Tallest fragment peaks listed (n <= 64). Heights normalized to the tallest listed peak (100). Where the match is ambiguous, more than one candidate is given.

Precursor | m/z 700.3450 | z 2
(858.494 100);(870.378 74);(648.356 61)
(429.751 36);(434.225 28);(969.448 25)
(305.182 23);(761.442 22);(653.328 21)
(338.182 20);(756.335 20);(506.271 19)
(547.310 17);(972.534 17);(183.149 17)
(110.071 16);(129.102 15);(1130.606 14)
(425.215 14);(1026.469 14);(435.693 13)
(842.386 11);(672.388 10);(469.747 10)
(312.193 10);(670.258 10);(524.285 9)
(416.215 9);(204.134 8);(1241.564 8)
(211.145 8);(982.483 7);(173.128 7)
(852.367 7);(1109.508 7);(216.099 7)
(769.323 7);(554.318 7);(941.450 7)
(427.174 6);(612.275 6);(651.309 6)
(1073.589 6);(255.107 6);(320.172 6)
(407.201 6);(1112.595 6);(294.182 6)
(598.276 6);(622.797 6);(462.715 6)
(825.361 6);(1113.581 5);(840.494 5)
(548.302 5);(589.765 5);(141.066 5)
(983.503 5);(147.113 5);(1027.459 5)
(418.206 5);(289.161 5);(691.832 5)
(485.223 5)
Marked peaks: y2+ = 289.161; y3+ = 418.206; b5+ = 598.276; b7++ = 434.225; b8+ = 982.483; a3+ = 338.182; parent-NH3++ = 691.832
Likeliest peptide: FFAMTRLDENR (prob. 90%)
Precursor error: +2.9 ppm; Share of listed intensity explained: 9%; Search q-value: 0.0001; Source protein: Malate dehydrogenase (mdh, B2UKY5); Neutral mass: 1398.675 Da
Apparently also in the isolation window: SIHSVECNVGTNPITIETGK/3 at m/z 700.36, with y1+ = 147.113; y2+ = 204.134; y3+ = 305.182; b4+ = 425.215; b5+ = 524.285; y5+ = 547.310; y6+ = 648.356; b6+ = 653.328; b7+ = 756.335; y7+ = 761.442; y8+ = 858.494; b8+ = 870.378; b9+ = 969.448; y9+ = 972.534; b10+ = 1026.469; y10+ = 1073.589; y11+ = 1130.606; b12+ = 1241.564

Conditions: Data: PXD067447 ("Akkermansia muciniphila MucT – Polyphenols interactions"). The sample was sourced from Akkermansia muciniphila ATCC BAA-835. Recorded for this sample: strain: MucT (ATCC BAA-835); material: cells; medium: basal medium; treatment: vehicle control; time: 21 h. The proteins underwent trypsin digestion. MS instrument: Orbitrap Exploris 480 | fragmentation: HCD.